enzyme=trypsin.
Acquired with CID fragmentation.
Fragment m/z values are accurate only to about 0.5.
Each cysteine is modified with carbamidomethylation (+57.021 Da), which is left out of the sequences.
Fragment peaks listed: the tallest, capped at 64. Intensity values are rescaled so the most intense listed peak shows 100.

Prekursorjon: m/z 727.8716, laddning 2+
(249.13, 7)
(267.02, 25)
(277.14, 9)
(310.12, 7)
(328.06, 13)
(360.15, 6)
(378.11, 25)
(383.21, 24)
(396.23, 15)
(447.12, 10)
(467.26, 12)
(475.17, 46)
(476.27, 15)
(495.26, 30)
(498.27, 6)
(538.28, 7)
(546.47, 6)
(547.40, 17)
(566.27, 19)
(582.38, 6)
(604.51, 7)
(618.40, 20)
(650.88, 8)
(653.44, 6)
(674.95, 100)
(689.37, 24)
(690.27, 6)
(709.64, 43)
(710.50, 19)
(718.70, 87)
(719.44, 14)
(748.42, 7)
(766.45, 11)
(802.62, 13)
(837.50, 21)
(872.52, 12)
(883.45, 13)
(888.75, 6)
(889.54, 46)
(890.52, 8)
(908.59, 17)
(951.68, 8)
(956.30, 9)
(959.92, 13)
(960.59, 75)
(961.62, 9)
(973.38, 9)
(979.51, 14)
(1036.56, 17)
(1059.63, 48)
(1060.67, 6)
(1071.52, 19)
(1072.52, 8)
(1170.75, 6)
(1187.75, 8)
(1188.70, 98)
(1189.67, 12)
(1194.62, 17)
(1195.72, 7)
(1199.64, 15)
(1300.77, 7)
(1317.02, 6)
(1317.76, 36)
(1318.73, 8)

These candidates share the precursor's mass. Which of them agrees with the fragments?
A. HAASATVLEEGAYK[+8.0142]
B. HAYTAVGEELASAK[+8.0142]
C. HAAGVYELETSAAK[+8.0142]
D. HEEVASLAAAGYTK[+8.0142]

D. The counts of b and y ions that match are 3 for A, 5 for B, 4 for C and 24 for D.

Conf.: confident
Fragment matches:
1188.70,y12
718.70,parent-H2O^2
960.59,y10
1059.63,y11
889.54,y9
1317.76,y13
495.26,b4
267.02,b2
378.11,b3-H2O
689.37,y7
837.50,b8
618.40,y6
566.27,b5
1036.56,b11
908.59,b9
547.40,y5
396.23,b3
476.27,y4
1199.64,b12
979.51,b10
802.62,y8
872.52,y9-NH3
467.26,a4
1189.67,y12 iso1
766.45,b7
961.62,y10 iso1
1318.73,y13 iso1
249.13,b2-H2O
748.42,b7-H2O
538.28,a5
1170.75,y12-H2O
690.27,y7 iso1
653.44,b6
1060.67,y11 iso1